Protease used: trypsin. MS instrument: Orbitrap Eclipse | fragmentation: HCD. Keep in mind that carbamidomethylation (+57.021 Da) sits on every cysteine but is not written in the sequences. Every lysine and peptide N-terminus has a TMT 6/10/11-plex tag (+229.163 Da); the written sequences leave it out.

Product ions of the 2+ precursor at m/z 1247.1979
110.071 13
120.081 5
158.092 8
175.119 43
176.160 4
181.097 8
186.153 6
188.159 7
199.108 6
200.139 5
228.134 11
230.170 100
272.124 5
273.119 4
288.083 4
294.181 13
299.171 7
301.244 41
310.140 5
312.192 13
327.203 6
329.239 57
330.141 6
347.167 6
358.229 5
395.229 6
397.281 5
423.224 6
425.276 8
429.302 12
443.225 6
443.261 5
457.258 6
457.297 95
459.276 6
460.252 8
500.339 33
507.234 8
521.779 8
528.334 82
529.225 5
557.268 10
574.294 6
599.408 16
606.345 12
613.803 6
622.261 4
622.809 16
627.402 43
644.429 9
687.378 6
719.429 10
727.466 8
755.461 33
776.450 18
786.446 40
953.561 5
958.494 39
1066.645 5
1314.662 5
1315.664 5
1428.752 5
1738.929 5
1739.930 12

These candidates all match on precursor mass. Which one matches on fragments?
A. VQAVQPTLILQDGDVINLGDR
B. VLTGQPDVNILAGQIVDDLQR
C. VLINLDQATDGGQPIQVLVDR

The answer is VQAVQPTLILQDGDVINLGDR, option A. Matching the b and y ions to the spectrum gives 16 for A, 2 for B and 2 for C.

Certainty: 99%
Interpreted peaks: 230.170 intact tag; 457.297 b2; 528.334 b3; 329.239 b1; 627.402 b4; 175.119 y1; 301.244 a1; 786.446 y7; 958.494 y9; 755.461 b5; 500.339 a3; 599.408 a4; 312.192 int(PTL); 294.181 int(PTL-H2O); 429.302 a2; 228.134 int(VQ); 557.268 y5-NH3; 460.252 y4; 727.466 a5; 425.276 int(PTLI); 158.092 y1-NH3; 181.097 int(PT-H2O); 299.171 int(QAV); 330.141 y3-NH3; 574.294 y5; 199.108 int(PT); 443.225 y4-NH3; 327.203 int(VIN); 347.167 y3; 687.378 y6; 1315.664 y12 M+1; 272.124 int(GDV); 1738.929 y16; 953.561 b7; 1314.662 y12; 200.139 int(VQ-CO); 1066.645 b8; 273.119 y2-NH3; 288.083 int(DGD)